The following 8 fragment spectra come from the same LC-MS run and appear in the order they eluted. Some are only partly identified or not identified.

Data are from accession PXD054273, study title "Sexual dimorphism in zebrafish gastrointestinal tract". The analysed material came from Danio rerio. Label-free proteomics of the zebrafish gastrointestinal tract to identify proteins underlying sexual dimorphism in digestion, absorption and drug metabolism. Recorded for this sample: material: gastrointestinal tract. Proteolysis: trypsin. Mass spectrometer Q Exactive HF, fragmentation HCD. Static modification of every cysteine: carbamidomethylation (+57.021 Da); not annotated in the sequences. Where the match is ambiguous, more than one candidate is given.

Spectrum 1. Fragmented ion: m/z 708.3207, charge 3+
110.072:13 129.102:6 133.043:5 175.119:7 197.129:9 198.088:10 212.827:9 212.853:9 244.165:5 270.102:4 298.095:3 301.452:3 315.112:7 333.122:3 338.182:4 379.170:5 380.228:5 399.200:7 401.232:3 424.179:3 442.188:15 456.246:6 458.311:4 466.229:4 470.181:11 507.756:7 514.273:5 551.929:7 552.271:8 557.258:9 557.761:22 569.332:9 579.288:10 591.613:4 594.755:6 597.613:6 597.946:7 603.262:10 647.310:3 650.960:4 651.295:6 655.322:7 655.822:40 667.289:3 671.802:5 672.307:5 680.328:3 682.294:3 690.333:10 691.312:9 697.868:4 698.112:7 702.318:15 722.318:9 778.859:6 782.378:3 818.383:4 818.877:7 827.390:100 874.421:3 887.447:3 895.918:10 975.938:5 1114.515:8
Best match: ATCHPLTHSCQCRPGAGGR - 99%
Modifications: only the fixed ones; Chemical formula: C83H135N33O27S3; Intensity explained: 51%; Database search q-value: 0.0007; Precursor neutral mass: 2121.940 Da
Fragment ions:
- 110.07: immonium H
- 133.04: immonium C(cam)
- 175.12: y1
- 270.10: internal-CH-CO
- 298.10: internal-CH
- 315.11: b3-H2O
- 333.12: b3
- 442.19: a4
- 470.18: b4
- 514.27: y6
- 594.76: y11-NH3++
- 597.61: y16+++
- 597.95: y16+++ isotope
- 603.26: y11++
- 650.96: y17+++
- 651.30: y17+++ isotope
- 671.80: y12++
- 672.31: y12++ isotope
- 680.33: b6
- 702.32: precursor-H2O+++
- 722.32: y13++
- 778.86: y14++
- 818.38: y15-H2O++
- 818.88: y15-NH3++
- 827.39: y15++
- 895.92: y16++
- 975.94: y17++

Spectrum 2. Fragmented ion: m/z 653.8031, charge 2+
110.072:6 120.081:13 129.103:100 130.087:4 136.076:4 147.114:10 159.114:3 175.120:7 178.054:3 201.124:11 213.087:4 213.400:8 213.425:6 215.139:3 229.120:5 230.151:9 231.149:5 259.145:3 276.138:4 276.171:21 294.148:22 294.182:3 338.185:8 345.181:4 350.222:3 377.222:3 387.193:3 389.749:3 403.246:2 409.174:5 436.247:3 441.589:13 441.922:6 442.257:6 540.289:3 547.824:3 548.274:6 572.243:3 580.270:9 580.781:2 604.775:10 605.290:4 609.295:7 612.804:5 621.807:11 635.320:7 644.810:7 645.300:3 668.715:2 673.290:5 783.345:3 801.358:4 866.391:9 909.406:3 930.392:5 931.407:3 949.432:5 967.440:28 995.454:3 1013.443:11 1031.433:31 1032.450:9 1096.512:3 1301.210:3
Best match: FKTEQTYDM(+15.99)K - 99%
Modifications: oxidation on M9; Chemical formula: C57H87N13O20S; Intensity explained: 65%; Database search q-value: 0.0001; Precursor neutral mass: 1305.592 Da
Fragment ions:
- 120.08: immonium F
- 129.10: y1-H2O
- 130.09: y1-NH3
- 136.08: immonium Y
- 147.11: y1
- 230.15: y2-CH4SO
- 259.15: b2-NH3
- 276.14: y2-H2O
- 276.17: b2
- 294.15: y2
- 377.22: b3
- 409.17: y3
- 548.27: y9-CH4SO++
- 572.24: y4
- 580.27: y9++
- 621.81: precursor-CH4SO++
- 644.81: precursor-H2O++
- 645.30: precursor-NH3++
- 673.29: y5
- 783.35: y6-H2O
- 801.36: y6
- 866.39: y7-CH4SO
- 930.39: y7
- 967.44: y8-CH4SO
- 995.45: b8-H2O
- 1013.44: b8
- 1031.43: y8

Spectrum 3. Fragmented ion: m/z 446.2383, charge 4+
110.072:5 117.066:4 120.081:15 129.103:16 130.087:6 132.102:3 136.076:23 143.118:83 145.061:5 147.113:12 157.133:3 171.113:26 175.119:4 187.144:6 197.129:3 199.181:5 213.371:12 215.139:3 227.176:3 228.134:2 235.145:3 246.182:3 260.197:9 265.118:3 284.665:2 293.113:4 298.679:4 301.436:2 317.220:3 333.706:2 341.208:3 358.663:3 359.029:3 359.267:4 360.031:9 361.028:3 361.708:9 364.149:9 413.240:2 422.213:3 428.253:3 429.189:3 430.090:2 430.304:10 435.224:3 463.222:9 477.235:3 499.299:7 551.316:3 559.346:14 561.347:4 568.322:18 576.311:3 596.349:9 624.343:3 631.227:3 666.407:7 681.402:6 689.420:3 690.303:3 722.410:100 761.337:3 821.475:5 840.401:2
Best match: SGVYQHLTGSALGGHAVK - 90%
Modifications: none; Chemical formula: C78H124N24O24; Intensity explained: 22%; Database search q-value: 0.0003; Precursor neutral mass: 1780.924 Da
Fragment ions:
- 110.07: immonium H
- 117.07: a2
- 129.10: y1-H2O
- 130.09: y1-NH3
- 136.08: immonium Y
- 145.06: b2
- 147.11: y1
- 246.18: y2
- 284.67: y6++
- 317.22: y3
- 341.21: y7++
- 463.22: b9-H2O++
- 568.32: y6
- 624.34: y13++
- 681.40: y7
- 821.48: y9-H2O

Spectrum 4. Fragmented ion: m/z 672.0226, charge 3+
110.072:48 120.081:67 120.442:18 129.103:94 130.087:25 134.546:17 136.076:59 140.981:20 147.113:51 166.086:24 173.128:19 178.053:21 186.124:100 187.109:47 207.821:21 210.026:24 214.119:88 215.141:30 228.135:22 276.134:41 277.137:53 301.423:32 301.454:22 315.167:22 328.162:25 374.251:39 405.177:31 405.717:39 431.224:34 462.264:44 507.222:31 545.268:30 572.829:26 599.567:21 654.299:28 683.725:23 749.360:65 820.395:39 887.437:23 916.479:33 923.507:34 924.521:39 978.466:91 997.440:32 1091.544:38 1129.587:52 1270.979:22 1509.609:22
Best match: KLMHQTALLGTAMEDARK - 90%
Modifications: none; Chemical formula: C85H148N26O26S2; Intensity explained: 33%; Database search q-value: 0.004; Precursor neutral mass: 2013.046 Da
Fragment ions:
- 110.07: immonium H
- 129.10: y1-H2O
- 130.09: y1-NH3
- 147.11: y1
- 374.25: y3
- 405.72: b7++
- 462.26: b8++
- 749.36: y6
- 820.40: y7
- 923.51: b8
- 978.47: y9
- 1091.54: y10

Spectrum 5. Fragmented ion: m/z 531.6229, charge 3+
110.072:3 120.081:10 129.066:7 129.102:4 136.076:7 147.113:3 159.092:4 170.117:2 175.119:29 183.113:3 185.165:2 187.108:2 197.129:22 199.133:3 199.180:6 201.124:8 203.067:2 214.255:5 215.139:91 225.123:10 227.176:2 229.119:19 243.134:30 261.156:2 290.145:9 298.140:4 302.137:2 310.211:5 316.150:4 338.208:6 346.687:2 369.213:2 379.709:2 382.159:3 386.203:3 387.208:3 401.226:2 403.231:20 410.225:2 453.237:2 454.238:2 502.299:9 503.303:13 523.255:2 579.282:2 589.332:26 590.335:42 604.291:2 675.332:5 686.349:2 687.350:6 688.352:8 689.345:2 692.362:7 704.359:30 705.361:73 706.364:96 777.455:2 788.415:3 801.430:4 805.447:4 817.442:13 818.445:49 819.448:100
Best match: RHPMGLIIALDDNK - 90%
Modifications: none; Chemical formula: C69H117N21O20S; Intensity explained: 8%; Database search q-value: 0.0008; Precursor neutral mass: 1591.847 Da
Fragment ions:
- 110.07: immonium H
- 129.10: y1-H2O
- 147.11: y1
- 187.11: b3-H2O++
- 261.16: y2
- 290.15: b5++
- 346.69: b6++
- 386.20: y7-NH3++
- 403.23: b7++
- 579.28: b5
- 604.29: y5
- 675.33: y6
- 692.36: b6
- 777.46: a7
- 788.42: y7
- 805.45: b7
Probable co-eluting peptide: EIIDSVLDR/2 at m/z 530.29, with y1 175.12, b2 243.13, y4 502.30, y5 589.33, y6 704.36, y7 817.44

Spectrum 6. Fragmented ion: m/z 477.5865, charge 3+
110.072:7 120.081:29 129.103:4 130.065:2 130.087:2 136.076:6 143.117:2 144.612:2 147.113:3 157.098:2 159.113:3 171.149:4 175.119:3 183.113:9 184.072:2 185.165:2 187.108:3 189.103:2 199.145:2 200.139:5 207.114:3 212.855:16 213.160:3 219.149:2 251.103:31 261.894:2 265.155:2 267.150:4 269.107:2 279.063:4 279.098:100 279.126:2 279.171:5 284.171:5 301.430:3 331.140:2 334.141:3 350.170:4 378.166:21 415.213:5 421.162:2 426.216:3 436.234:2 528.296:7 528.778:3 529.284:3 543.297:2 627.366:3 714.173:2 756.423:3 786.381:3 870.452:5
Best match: QVFSVDQVIMHK - 99%
Modifications: none; Chemical formula: C64H103N17O18S; Intensity explained: 25%; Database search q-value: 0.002; Precursor neutral mass: 1429.738 Da
Fragment ions:
- 110.07: immonium H
- 120.08: immonium F
- 129.10: y1-H2O
- 130.09: y1-NH3
- 147.11: y1
- 200.14: a2
- 284.17: y2
- 415.21: y3
- 528.30: y4
- 528.78: y9++
- 529.28: y9++ isotope
- 543.30: b5-H2O
- 627.37: y5
- 786.38: b7-H2O
- 870.45: y7

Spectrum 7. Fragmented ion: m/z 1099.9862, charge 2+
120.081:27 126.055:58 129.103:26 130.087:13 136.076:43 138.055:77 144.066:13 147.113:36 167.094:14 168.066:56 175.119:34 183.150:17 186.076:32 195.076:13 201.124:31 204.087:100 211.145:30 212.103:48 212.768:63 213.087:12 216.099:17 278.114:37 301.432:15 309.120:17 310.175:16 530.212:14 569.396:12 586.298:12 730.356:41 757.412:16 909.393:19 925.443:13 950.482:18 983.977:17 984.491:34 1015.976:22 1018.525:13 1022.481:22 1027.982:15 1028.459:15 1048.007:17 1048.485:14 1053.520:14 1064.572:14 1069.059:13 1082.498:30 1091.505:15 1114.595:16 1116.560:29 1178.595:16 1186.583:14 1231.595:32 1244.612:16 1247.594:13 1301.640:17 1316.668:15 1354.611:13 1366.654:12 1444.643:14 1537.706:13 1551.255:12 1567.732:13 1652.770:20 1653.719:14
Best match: SQTTEDCTEELFDFLHAR - 60%; GSDSKAGTCVRFAGSGNEENR - 10%
Precursor neutral mass: 2197.958 Da
Fragment ions for the first candidate:
- 120.08: immonium F
- 175.12: y1
- 216.10: b2
- 530.21: b5-NH3
- 1537.71: y12
- 1652.77: y13

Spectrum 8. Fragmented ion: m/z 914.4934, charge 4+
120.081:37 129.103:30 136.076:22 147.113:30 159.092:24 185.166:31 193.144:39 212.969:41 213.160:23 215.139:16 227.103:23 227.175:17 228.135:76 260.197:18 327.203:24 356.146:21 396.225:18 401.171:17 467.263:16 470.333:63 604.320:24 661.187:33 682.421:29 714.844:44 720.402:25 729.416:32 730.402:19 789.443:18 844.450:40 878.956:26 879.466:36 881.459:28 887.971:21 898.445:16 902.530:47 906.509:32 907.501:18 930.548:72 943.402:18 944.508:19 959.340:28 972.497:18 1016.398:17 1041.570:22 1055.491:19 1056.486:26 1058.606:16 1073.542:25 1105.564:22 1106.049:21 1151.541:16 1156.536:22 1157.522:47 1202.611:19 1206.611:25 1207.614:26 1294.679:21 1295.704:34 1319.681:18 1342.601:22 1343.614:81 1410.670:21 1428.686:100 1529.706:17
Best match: VQVLELPYVKEELSM(+15.99)LILLPEETQDGSDPLLK - 90%
Modifications: oxidation on M15; Chemical formula: C165H272N36O54S; Intensity explained: 37%; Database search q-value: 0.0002; Precursor neutral mass: 3653.944 Da
Fragment ions:
- 129.10: y1-H2O
- 136.08: immonium Y
- 147.11: y1
- 228.14: b2
- 260.20: y2
- 327.20: b3
- 356.15: internal-PEE
- 470.33: y4
- 682.42: b6
- 714.84: y13++
- 729.42: y7
- 844.45: y8
- 878.96: b15-H2O++
- 879.47: b15-NH3++
- 887.97: b15++
- 944.51: b16++
- 972.50: y9
- 1073.54: y10
- 1410.67: y13-H2O
- 1428.69: y13